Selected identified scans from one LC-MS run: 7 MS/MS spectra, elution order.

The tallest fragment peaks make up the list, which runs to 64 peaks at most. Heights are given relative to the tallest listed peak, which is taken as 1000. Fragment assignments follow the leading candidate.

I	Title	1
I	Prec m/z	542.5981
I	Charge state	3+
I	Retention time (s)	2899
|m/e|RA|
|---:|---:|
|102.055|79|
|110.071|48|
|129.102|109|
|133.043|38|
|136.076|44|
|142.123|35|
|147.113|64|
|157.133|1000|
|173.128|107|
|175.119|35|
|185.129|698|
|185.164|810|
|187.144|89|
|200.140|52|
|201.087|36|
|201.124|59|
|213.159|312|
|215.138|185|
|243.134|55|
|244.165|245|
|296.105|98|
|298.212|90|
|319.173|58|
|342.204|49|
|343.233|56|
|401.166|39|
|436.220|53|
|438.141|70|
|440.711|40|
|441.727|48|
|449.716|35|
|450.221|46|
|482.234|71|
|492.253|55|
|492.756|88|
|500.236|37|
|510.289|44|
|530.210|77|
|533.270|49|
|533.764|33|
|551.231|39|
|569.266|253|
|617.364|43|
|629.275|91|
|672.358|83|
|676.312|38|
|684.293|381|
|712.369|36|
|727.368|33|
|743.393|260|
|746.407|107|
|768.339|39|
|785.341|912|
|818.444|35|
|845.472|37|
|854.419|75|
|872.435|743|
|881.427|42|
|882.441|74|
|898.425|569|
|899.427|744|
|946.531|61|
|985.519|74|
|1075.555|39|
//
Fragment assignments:
ion	m/z
y1 +K	147.11
y5	617.36
y6 +E	746.41
y7 +V	845.47
y8 +T	946.53
y9 +E	1075.56
b3 +C[+57.0215]YN	438.14
b4 +I	551.23
y1-18	129.10
a1	133.04
a2	296.11
imm. E	102.06
imm. Y	136.08
Best match: C[+57.0215]YNIETVEDQKVK
Reliability: fairly high
Another precursor seems to contribute: AIITDSYSGR (2+, m/z 541.78): y1 175.12, b2 185.13, b3 298.21, y3 319.17, y4 482.23, y5 569.27, y6 684.29, y7 785.34, y8 898.43

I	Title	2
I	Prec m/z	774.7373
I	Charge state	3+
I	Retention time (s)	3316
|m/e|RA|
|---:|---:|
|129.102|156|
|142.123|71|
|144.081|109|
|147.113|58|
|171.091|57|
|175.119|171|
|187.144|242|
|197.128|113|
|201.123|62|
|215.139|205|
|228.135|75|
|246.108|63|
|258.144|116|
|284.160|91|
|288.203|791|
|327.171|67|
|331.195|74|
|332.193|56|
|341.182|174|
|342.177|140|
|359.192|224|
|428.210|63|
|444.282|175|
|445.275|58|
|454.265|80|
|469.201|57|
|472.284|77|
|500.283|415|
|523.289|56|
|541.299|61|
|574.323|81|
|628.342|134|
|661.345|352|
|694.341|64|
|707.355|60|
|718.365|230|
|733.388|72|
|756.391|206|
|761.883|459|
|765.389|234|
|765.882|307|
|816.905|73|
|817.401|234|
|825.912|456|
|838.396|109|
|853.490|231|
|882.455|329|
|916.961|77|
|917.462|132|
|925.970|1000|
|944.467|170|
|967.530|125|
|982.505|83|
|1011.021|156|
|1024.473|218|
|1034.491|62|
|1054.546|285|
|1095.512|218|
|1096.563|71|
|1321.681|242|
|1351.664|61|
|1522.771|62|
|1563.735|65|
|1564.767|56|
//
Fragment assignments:
ion	m/z
y1 +R	175.12
y2 +I	288.20
y4 +PD	500.28
y5 +Q	628.34
y7 +PK	853.49
y8 +N	967.53
y9 +E	1096.56
y11 +PQ	1321.68
y11^2	661.35
y12^2 +N	718.37
y13 +S	1522.77
y13^2	761.88
y14^2 +Q	825.91
y15^2 +L	882.46
y16^2 +S	925.97
y17^2 +I	982.51
y18^2 +G	1011.02
y19^2 +S	1054.55
b2 +LT	215.14
b4 +SG	359.19
y14-18^2	816.91
y14-17^2	817.40
y16-18^2	916.96
y16-17^2	917.46
b2-18	197.13
b3-18	284.16
b4-18	341.18
b5-18	454.27
b6-18	541.30
a2	187.14
a4	331.20
IS internal	201.12
TSG internal	246.11
SGI internal	258.14
NPQE internal	469.20
Best match: LTSGISLQSNPQENPKQPDIR
Reliability: high
Another precursor seems to contribute: INNLAWMSDETKK (2+, m/z 775.39): y1 147.11, b2 228.14, b3 342.18, y6 707.36, y7 838.40, y8 1024.47, y9 1095.51

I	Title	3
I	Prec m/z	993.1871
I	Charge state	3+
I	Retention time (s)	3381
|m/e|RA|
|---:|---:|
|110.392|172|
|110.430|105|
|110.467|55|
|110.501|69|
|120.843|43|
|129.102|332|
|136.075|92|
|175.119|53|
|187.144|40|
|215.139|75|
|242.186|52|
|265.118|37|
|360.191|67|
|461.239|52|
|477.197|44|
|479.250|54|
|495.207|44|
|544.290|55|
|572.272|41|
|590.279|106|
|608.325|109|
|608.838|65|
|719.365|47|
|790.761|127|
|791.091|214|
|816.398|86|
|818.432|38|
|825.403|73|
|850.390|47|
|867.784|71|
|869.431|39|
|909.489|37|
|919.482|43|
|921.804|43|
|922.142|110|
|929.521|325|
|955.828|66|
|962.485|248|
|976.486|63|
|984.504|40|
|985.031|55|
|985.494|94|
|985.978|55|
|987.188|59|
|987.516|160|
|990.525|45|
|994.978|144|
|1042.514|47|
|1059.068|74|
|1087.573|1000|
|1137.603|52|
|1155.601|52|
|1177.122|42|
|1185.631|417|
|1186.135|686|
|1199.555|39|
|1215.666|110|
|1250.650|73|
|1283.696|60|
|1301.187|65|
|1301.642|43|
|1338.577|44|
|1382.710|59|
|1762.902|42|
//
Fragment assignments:
ion	m/z
y1 +R	175.12
y7	719.37
y7^2	360.19
y8 +V	818.43
y9 +T	919.48
y10 +A	990.53
y11 +P	1087.57
y11^2	544.29
y12 +K	1215.67
y21^2	1059.07
y24^2 +PGV	1185.63
y27^3 +YTE	921.80
b2 +IT	215.14
b4 +YT	479.25
b16^2	825.40
y24-17^2	1177.12
b4-18	461.24
b5-18	590.28
b16-18^2	816.40
a2	187.14
precursor-18^3	987.19
precursor-17^3	987.52
LK internal	242.19
TY internal	265.12
TYTE internal	495.21
imm. Y	136.08
y27^3+i	922.14
y24^2+i	1186.14
Best match: ITYTEPGVKGDTATNTLKPATVESGATVR
Reliability: fairly high

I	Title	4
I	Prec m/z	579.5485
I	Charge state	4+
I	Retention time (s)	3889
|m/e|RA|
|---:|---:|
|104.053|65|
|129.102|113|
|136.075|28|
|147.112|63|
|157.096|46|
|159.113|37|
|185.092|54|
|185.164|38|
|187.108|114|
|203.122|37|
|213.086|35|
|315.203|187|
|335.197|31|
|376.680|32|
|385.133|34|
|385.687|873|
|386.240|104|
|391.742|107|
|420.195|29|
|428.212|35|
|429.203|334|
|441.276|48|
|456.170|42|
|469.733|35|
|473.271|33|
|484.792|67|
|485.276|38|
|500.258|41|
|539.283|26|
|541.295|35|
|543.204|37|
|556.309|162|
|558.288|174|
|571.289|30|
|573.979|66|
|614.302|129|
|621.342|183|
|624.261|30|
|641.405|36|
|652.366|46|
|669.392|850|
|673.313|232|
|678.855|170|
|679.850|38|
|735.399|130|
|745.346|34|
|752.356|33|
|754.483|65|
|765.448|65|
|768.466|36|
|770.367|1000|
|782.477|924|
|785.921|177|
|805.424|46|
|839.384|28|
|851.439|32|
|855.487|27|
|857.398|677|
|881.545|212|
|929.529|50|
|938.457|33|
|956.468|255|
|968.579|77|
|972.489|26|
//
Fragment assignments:
ion	m/z
y8	972.49
y10^2 +LR	621.34
y11^2 +D	678.86
y12^2 +I	735.40
y13^2 +T	785.92
y14^2 +M	851.44
b4	500.26
b5 +N	614.30
b6 +M	745.35
imm. M	104.05
Best match: RTNQNMTIDLRPIC[+57.0215]EIGQR
Reliability: fairly high
Another precursor seems to contribute: KNELALIVSPDGDAPAK (3+, m/z 579.98): y1 147.11, y3 315.20, y4 386.24, b5 556.31, y6 558.29, b6 669.39, y7 673.31, y8 770.37, b7 782.48, y9 857.40, b8 881.55, y10 956.47, b9 968.58

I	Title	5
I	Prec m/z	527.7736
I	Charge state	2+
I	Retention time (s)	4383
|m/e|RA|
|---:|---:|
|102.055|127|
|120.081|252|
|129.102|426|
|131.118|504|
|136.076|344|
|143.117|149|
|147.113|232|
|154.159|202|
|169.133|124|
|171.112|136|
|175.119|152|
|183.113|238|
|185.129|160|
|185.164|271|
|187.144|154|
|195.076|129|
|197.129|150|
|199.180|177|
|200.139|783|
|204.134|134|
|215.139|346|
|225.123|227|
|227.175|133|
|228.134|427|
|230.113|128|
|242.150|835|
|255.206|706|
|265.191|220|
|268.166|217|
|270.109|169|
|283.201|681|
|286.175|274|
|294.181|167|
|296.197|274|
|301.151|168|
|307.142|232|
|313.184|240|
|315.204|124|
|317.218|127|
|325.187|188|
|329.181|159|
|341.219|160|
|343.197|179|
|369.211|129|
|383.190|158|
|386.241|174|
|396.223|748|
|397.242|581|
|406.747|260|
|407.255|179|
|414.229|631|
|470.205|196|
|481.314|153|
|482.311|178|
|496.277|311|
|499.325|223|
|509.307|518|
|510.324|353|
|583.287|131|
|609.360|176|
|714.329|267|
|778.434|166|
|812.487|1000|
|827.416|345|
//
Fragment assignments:
ion	m/z
y1 +K	147.11
y2 +C[+57.0215]	307.14
y3 +Y	470.21
y4 +L	583.29
y5 +M	714.33
y6 +L	827.42
b2 +NL	228.13
b3 +L	341.22
y1-18	129.10
a2	200.14
imm. Y	136.08
Best match: NLLMLYC[+57.0215]K
Reliability: high

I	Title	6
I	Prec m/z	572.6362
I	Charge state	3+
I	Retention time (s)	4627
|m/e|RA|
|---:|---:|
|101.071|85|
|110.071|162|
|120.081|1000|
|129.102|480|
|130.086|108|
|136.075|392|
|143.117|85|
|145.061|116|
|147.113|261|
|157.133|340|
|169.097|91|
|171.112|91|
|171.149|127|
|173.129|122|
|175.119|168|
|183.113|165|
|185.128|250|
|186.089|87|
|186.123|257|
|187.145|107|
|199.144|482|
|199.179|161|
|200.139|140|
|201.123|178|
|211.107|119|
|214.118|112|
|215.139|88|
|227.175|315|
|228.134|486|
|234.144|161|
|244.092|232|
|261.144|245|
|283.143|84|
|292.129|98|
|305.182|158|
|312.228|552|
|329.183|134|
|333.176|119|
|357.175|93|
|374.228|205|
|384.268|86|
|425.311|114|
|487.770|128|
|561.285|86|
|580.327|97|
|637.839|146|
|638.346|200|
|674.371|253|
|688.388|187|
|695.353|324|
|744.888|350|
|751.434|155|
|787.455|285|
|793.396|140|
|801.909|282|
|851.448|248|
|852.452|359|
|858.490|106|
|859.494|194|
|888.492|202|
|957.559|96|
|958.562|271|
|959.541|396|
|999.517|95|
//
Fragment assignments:
ion	m/z
y1 +K	147.11
y2 +S	234.14
y3 +A	305.18
y6 +AYV	638.35
y7 +L	751.43
y8 +H	888.49
y11^2 +TVA	580.33
y12^2 +D	637.84
y13^2 +D	695.35
y14^2 +V	744.89
y15^2 +N	801.91
b2 +IN	228.13
y1-18	129.10
y1-17	130.09
y15-17^2	793.40
b2-17	211.11
a2	200.14
imm. H	110.07
imm. Y	136.08
Best match: INVDDTVAHLAYVASK
Reliability: high
Another precursor seems to contribute: SGFYELLGEK (2+, m/z 571.79): b2 145.06, b3 292.13, y3 333.18, y6 688.39, y7 851.45

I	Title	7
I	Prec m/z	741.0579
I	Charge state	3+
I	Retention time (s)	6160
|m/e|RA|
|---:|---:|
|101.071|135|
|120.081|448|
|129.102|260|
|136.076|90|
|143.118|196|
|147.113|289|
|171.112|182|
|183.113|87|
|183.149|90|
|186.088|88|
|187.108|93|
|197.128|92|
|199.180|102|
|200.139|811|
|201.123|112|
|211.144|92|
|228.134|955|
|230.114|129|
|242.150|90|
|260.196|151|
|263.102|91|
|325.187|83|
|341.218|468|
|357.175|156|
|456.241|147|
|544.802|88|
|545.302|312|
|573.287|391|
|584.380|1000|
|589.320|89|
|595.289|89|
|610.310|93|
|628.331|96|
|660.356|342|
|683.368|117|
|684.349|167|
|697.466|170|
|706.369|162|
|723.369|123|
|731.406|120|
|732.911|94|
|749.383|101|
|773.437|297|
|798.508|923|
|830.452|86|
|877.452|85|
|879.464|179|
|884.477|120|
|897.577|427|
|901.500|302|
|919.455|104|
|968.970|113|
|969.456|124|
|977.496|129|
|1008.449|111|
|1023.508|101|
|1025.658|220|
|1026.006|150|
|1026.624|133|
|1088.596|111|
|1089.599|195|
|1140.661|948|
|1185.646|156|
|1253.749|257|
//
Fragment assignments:
ion	m/z
y1 +K	147.11
y5	589.32
y6 +A	660.36
y7 +I	773.44
y8 +Q	901.50
y11 +GNI	1185.65
b2 +VS	187.11
y1-18	129.10
y2-18	200.14
y2-17	201.12
y8-17	884.48
y14-17^2	706.37
b4-18	357.18
b7-18	628.33
b10-18	919.46
imm. Q	101.07
imm. F	120.08
Best match: VSSTGTIFGSVGNIQIAEELAK
Reliability: fairly high
Another precursor seems to contribute: NLIDQVTIPAGVLK (2+, m/z 740.94): b2 228.13, y2 260.20, b3 341.22, y6 584.38, b6 683.37, y8 798.51, y9 897.58, y11 1140.66, y12 1253.75

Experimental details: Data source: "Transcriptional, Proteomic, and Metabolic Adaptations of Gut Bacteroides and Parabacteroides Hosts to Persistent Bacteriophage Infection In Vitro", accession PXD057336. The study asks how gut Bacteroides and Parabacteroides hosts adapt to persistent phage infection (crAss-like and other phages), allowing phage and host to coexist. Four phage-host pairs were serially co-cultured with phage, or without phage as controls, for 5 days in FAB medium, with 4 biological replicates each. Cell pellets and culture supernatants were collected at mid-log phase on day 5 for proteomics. The protease here was trypsin. Acquisition: HCD on Orbitrap Exploris 480.